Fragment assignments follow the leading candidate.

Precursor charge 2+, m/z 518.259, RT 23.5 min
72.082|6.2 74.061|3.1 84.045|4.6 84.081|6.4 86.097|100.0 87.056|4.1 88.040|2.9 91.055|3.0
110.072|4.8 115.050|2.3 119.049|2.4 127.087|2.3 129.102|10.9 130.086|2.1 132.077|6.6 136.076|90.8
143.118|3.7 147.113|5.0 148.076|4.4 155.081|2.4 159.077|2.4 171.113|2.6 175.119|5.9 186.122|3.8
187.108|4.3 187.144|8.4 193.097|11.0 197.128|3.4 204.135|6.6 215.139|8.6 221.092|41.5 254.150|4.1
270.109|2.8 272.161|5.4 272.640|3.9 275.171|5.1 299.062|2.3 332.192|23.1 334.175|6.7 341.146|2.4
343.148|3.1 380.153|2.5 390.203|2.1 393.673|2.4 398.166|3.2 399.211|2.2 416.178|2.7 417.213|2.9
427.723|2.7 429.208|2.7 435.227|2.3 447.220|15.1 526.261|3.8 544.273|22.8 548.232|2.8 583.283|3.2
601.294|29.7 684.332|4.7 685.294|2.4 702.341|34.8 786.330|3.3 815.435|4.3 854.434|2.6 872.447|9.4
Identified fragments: y1 +K (147.113), y2 +G (204.135), y3 +A (275.171), y4 +G (332.192), y5 +N(+0.98) (447.220), y6 +P (544.273), y6++ (272.640), y7 +G (601.294), y8 +T (702.341), y10 +GL (872.447), b2 +YG (221.092), b3 +L (334.175), b4 +T (435.227), y1-H2O (129.102), y1-NH3 (130.086), y2-H2O (186.122), y2-NH3 (187.108), y8-H2O (684.332), y9-H2O++ (399.211), y10-H2O (854.434), y10-H2O++ (427.723), b4-H2O (417.213), a2 (193.097), internal-GP-CO (127.087), internal-GL-CO (143.118), internal-GP (155.081), internal-TG (159.077), internal-GL (171.113), internal-LT-CO (187.144), internal-LT-H2O (197.128), internal-LT (215.139), internal-GLT-H2O (254.150), internal-GPN(+0.98) (270.109), internal-GLT (272.161), internal-PN(+0.98)GA (341.146), internal-PN(+0.98)GAG (398.166), imm. T (74.061), imm. K-NH3 (84.081), imm. L/I (86.097), imm. Y (136.076)
Candidate: YGLTGPN(+0.98)GAGK
Assignment confidence: 0.99
Modified residues: deamidation on N7 | Chemical formula: C45H70N12O16 | Matched intensity: 86% | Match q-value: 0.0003 | Protein's organism: Myxococcus xanthus | Precursor neutral mass: 1034.503 Da | Order taken from the database: none

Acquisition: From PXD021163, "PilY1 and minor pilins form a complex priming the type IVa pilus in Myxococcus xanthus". Taxon: Myxococcus xanthus DK 1622. Recorded for this sample: strain: DK1622 derivative. The peptides come from proteins digested with trypsin. The instrument in this experiment was Q Exactive.